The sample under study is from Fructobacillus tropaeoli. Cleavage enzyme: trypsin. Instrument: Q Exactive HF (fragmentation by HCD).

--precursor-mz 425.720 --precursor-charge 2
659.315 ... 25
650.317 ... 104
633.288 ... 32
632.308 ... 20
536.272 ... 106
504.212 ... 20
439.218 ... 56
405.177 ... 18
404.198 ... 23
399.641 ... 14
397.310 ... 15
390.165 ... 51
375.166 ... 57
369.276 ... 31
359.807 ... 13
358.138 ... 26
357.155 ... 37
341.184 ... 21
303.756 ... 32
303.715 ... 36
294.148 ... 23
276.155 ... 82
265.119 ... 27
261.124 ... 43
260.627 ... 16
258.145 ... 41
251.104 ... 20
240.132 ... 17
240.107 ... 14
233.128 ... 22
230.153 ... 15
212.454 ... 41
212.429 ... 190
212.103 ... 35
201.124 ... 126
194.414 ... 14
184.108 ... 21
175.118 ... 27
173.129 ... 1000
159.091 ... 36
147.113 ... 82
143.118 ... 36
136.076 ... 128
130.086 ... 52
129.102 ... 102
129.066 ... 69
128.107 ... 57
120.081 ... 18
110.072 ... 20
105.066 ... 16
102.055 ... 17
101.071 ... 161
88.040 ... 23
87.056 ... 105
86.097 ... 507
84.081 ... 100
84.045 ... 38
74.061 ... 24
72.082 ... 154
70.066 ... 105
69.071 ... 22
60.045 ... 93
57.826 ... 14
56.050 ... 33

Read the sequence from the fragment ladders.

The precursor has m/z 425.720 and charge 2+, which gives a neutral mass of 849.425 Da.

y-ion ladder, read starting at the C-terminus, from H2O plus a proton (19.018):
y1 147.113: +128.095 = K
y2 276.155: +129.042 = E
y3 439.218: +163.063 = Y
y4 536.272: +97.054 = P
y5 650.317: +114.045 = N
Step from the final y ion to the whole peptide (MH+): 200.12 = a gap consistent with L/I + S, or T + V

Putting the steps together: [200.12]NPYEK. This is not a full sequence.

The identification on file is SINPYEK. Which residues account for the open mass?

200.12: SI, 200.116 by calculation
Calculated mass 849.423 Da; observed 849.425 Da.

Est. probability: 99%
Peak assignments:
  60.045 a1
  70.066 imm. P
  84.045 imm. E-H2O
  84.081 imm. K-NH3
  86.097 imm. L/I
  87.056 imm. N
  102.055 imm. E
  129.102 y1-H2O
  130.086 y1-NH3
  136.076 imm. Y
  147.113 y1
  173.129 a2
  184.108 int NP-CO
  201.124 b2
  212.103 int NP
  233.128 int PY-CO
  258.145 y2-H2O
  261.124 int PY
  276.155 y2
  375.166 int NPY
  390.165 int PYE
  439.218 y3
  504.212 int NPYE
  536.272 y4
  632.308 y5-H2O
  633.288 y5-NH3
  650.317 y5